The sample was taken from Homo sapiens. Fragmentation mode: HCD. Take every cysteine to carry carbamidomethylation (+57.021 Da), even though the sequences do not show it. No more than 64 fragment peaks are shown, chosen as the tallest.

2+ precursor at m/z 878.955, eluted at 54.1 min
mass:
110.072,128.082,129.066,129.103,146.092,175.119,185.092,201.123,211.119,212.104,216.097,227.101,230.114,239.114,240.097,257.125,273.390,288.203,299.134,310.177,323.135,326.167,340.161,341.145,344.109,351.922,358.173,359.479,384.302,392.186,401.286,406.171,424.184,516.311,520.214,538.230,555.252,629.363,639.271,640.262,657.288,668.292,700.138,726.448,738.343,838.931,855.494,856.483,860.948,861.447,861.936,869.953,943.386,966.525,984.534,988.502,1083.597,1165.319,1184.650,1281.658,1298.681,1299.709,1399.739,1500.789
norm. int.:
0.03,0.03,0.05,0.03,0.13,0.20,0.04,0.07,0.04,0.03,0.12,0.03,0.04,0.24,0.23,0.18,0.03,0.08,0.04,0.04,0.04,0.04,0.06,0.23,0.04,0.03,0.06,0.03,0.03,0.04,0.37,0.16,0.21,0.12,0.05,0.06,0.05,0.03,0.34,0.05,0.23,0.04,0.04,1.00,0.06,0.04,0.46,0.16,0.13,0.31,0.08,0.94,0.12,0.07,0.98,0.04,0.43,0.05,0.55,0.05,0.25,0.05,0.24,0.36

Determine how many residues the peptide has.
A total of 15 residues.

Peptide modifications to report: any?
None to report.

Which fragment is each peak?
y1 +R at 175.119; y2 +I at 288.203; y3 +L at 401.286; y4 +D at 516.311; y6 +PL at 726.448; y7 +E at 855.494; y8 +E at 984.534; y9 +V at 1083.597; y10 +T at 1184.650; y11 +N at 1298.681; y12 +T at 1399.739; y13 +T at 1500.789; b2 +QQ at 257.125; b3 +T at 358.173; y8-18 at 966.525; y11-17 at 1281.658; b2-18 at 239.114; b2-17 at 240.097; b3-18 at 340.161; b3-17 at 341.145; b5-18 at 555.252; b6-17 at 657.288; parent-18(2+) at 869.953; TV internal at 201.123; QT-18 internal at 212.104; TN internal at 216.097; EP internal at 227.101; QT internal at 230.114

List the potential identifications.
{"QQTTNTVEEPLDLIR": "confident, 99%"}

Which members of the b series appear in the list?
b2 and b3.

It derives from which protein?
U6 snRNA-associated Sm-like protein LSm3 (LSM3, P62310), residues 8 to 22.

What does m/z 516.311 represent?
The annotation at m/z 516.311 is y4, which stands for the last 4 residues (DLIR), charge 1+.